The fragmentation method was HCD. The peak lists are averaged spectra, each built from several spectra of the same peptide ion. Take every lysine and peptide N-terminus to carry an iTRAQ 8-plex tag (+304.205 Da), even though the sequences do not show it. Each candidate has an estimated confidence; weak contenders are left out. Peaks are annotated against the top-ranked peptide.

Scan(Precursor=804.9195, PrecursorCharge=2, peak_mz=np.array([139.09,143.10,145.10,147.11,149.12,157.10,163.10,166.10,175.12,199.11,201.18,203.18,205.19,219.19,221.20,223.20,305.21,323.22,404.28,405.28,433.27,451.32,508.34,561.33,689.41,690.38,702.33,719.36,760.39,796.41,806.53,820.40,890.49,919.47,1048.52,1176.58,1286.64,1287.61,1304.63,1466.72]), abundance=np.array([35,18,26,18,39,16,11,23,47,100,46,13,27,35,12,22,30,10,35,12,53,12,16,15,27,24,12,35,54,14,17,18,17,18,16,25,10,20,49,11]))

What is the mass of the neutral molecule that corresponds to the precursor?
That works out to 1607.824 Da: (m/z − 1.00728) × 2.

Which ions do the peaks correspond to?
175.12 (y(1)), 719.36 (y(7)), 820.40 (y(8)), 919.47 (y(9)), 1048.52 (y(10)), 1176.58 (y(11)), 433.27 (b(1)), 561.33 (b(2)), 690.38 (b(3)), 890.49 (b(5)), 702.33 (y(7)-NH3), 405.28 (a(1)), 796.41 (prec-NH3++), 305.21 (cleaved tag)

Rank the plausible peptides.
{"QQEVTPAGTSMR": "99%"}

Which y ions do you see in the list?
y1, y7, y8, y9, y10 and y11.

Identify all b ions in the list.
b1, b2, b3 and b5.

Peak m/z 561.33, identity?
The peak at m/z 561.33 is b(2): the first 2 residues (QQ), charge 1+.